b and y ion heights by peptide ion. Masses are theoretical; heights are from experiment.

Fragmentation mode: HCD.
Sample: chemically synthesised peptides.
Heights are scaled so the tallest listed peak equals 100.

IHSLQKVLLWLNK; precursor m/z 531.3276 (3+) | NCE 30
131.081,18% [y2++]
147.113,59% [y1+]
251.150,94% [b2+]
261.156,54% [y2+]
354.214,7% [b6++]
374.240,24% [y3+]
403.748,29% [b7++]
451.266,11% [b4+]
460.290,11% [b8++]
560.319,54% [y4+]
579.325,33% [b5+]
609.872,14% [b10++]
671.416,100% [y11++]
673.403,65% [y5+]
707.420,26% [b6+]
739.946,18% [y12++]
786.487,70% [y6+]
806.488,8% [b7+]
885.556,31% [y7+]
1013.651,10% [y8+]

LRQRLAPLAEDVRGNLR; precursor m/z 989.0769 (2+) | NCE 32
175.119,23% [y1+]
270.192,8% [b2+]
288.203,12% [y2+]
398.251,8% [b3+]
402.246,8% [y3+]
459.267,27% [y4+]
554.352,12% [b4+]
714.437,100% [y6+]
738.473,4% [b6+]
759.947,12% [b13++]
829.464,42% [y7+]
845.479,8% [b15++]
854.484,31% [y15++]
902.021,62% [b16++]
1148.690,27% [b10+]
1263.717,50% [b11+]
1423.802,8% [y13+]

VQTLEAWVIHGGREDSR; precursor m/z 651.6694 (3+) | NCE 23
228.134,32% [b2+]
262.151,12% [y2+]
329.182,7% [b3+]
513.757,2% [y9++]
563.292,4% [y10++]
642.346,4% [b6+]
646.343,33% [b12++]
656.331,9% [y11++]
691.850,12% [y12++]
756.371,21% [y13++]
812.913,16% [y14++]
846.429,7% [b15++]
863.437,100% [y15++]
927.466,4% [y16++]

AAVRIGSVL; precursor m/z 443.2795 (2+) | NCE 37
132.102,93% [y1+]
143.081,17% [b2+]
231.170,9% [y2+]
242.150,5% [b3+]
256.171,4% [b5++]
398.251,37% [b4+]
511.335,5% [b5+]
568.357,18% [b6+]
644.409,13% [y6+]
655.389,100% [b7+]
743.477,27% [y7+]
754.457,13% [b8+]
814.515,9% [y8+]

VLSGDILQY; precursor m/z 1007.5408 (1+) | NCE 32
213.160,39% [b2+]
300.192,8% [b3+]
310.140,14% [y2+]
357.213,3% [b4+]
423.224,10% [y3+]
472.240,100% [b5+]
585.324,74% [b6+]
698.408,19% [b7+]
826.467,4% [b8+]

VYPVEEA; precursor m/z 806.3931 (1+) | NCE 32
219.098,8% [y2+]
263.139,34% [b2+]
348.140,21% [y3+]
360.192,23% [b3+]
447.209,7% [y4+]
544.261,100% [y5+]
588.303,4% [b5+]
707.325,8% [y6+]

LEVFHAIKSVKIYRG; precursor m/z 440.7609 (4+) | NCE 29
243.134,26% [b2+]
318.695,12% [y5++]
342.202,5% [b3+]
368.229,5% [y6++]
395.204,22% [y3+]
411.745,11% [y7++]
424.591,82% [y11+++]
473.614,63% [y12+++]
475.793,15% [y8++]
506.637,86% [y13+++]
508.288,48% [y4+]
532.335,14% [y9++]
549.651,100% [y14+++]
567.853,56% [y10++]
626.874,4% [b11++]
636.383,96% [y5+]
683.416,4% [b12++]
697.367,6% [b6+]
709.917,33% [y12++]
735.451,8% [y6+]
822.483,16% [y7+]
950.578,6% [y8+]
1063.662,4% [y9+]

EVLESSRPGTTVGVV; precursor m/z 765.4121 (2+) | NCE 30
118.086,14% [y1+]
217.155,23% [y2+]
229.118,100% [b2+]
274.176,12% [y3+]
342.202,25% [b3+]
373.245,4% [y4+]
471.245,14% [b4+]
528.770,4% [b10++]
558.277,4% [b5+]
579.293,11% [b11++]
628.828,3% [b12++]
706.873,11% [b14++]
729.414,37% [y8+]
801.410,77% [b7+]
885.515,11% [y9+]
1056.532,8% [b10+]
1059.579,51% [y11+]
1157.580,21% [b11+]
1188.622,44% [y12+]
1256.648,25% [b12+]
1301.706,36% [y13+]
1313.670,66% [b13+]
1412.738,4% [b14+]

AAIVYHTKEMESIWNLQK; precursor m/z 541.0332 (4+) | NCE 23
143.081,25% [b2+]
147.113,8% [y1+]
256.166,9% [b3+]
275.171,5% [y2+]
344.692,21% [y5++]
355.234,6% [b4+]
388.255,9% [y3+]
401.235,2% [y6++]
454.224,4% [b12+++]
502.298,37% [y4+]
553.945,2% [b14+++]
591.959,1% [b15+++]
602.966,11% [y14+++]
635.989,25% [y15+++]
637.316,5% [b11++]
655.356,11% [b6+]
673.684,100% [y16+++]
680.832,49% [b12++]
688.378,98% [y5+]
697.363,33% [y17+++]
703.361,3% [y11++]
737.374,15% [b13++]
753.885,3% [y12++]
801.462,5% [y6+]
822.414,7% [y13++]
830.414,3% [b14++]
887.435,6% [b15++]
888.494,7% [y7+]
903.946,9% [y14++]
953.480,3% [y15++]

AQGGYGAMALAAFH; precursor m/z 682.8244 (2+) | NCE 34
156.077,100% [y1+]
200.103,44% [b2+]
257.124,11% [b3+]
303.145,41% [y2+]
314.146,4% [b4+]
374.182,27% [y3+]
445.219,29% [y4+]
477.209,5% [b5+]
558.303,16% [y5+]
629.341,14% [y6+]
760.381,12% [y7+]
831.418,6% [y8+]
888.440,19% [y9+]
1051.503,5% [y10+]
1108.524,3% [y11+]
1165.546,18% [y12+]

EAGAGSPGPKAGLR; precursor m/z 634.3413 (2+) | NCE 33
175.119,10% [y1+]
201.087,6% [b2+]
258.108,9% [b3+]
329.146,3% [b4+]
345.224,5% [y3+]
349.719,3% [y7++]
386.167,3% [b5+]
398.245,47% [y8++]
416.262,7% [y4+]
441.761,13% [y9++]
470.272,14% [y10++]
473.199,4% [b6+]
505.791,10% [y11++]
534.301,23% [y12++]
569.820,12% [y13++]
641.409,13% [y6+]
698.431,11% [y7+]
795.484,100% [y8+]
882.516,14% [y9+]
939.537,35% [y10+]
1010.574,5% [y11+]
1067.596,15% [y12+]
1093.564,2% [b13+]

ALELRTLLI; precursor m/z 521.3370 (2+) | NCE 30
132.102,44% [y1+]
185.128,39% [b2+]
245.186,32% [y2+]
314.171,8% [b3+]
342.706,5% [b6++]
399.248,10% [b7++]
427.255,1% [b4+]
455.790,3% [b8++]
583.356,8% [b5+]
615.419,12% [y5+]
684.404,15% [b6+]
728.503,34% [y6+]
797.488,79% [b7+]
857.545,100% [y7+]
910.572,62% [b8+]
970.630,4% [y8+]